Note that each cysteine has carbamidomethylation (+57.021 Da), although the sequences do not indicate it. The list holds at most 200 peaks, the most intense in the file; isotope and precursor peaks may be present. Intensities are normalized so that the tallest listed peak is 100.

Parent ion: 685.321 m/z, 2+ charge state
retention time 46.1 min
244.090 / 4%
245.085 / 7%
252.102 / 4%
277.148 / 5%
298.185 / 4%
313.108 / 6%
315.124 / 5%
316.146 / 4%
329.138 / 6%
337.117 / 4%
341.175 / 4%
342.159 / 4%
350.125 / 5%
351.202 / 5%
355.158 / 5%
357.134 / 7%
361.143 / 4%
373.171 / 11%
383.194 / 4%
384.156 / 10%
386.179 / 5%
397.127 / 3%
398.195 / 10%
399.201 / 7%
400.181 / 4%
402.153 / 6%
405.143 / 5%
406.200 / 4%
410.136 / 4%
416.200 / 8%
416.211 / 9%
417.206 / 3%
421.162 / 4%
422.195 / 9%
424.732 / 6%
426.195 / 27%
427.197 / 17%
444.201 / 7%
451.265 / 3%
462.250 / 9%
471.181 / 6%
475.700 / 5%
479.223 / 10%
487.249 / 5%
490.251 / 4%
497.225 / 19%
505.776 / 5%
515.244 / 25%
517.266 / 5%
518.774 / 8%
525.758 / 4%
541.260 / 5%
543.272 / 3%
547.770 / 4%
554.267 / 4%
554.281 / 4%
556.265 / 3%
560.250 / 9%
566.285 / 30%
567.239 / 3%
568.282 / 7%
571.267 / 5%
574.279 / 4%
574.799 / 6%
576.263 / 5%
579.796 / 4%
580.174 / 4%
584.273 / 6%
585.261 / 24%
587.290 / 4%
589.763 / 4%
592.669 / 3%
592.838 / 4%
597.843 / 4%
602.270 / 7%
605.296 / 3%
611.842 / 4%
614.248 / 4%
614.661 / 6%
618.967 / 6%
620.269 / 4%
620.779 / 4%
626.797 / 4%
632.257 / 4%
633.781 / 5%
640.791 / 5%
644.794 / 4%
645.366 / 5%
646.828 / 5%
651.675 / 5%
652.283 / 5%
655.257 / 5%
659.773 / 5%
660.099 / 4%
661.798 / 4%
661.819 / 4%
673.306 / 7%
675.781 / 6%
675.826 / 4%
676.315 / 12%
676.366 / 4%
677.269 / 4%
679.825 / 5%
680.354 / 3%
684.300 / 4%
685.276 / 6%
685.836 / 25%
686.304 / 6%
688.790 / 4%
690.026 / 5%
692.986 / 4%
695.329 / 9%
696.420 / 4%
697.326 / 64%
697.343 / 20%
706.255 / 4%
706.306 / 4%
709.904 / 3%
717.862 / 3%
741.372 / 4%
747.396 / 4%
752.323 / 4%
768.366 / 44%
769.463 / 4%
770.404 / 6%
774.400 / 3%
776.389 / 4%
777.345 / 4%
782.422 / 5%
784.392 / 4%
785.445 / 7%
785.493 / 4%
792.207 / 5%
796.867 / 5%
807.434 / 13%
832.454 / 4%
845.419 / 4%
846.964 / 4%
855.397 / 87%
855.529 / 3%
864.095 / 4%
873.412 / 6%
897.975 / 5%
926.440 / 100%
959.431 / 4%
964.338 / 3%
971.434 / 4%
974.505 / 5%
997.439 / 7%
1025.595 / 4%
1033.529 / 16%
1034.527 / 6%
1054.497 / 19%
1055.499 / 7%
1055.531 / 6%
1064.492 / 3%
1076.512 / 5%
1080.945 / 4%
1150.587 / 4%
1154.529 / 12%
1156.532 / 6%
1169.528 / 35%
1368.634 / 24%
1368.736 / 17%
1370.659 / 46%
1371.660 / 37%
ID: SIDGAASAMDYIR 0.99
Chemical formula: C57H92N16O21S; Monoisotopic mass: 1368.6344 Da; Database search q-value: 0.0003; Neutral mass: 1368.627 Da; Cleavage: one end was not made by the enzyme; Order not fixed by the main ion series: S1-I2, Y11-R13
Ion assignments: 451.265 y3; 566.285 y4; 697.326 y5; 768.366 y6; 855.397 y7; 926.440 y8; 1054.497 y10; 1169.528 y11; 585.261 y11++; 316.146 b3; 373.171 b4; 444.201 b5; 515.244 b6; 602.270 b7; 673.306 b8; 576.263 y11-H2O++; 355.158 b4-H2O; 426.195 b5-H2O; 497.225 b6-H2O; 584.273 b7-H2O; 416.211 a5; 487.249 a6; 574.279 a7; 676.315 parent-H2O++; 244.090 int DGA; 405.143 int SAMD; 410.136 int MDY; 427.197 b5-H2O 13C; 1055.499 y10 13C

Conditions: Protein cleavage by trypsin.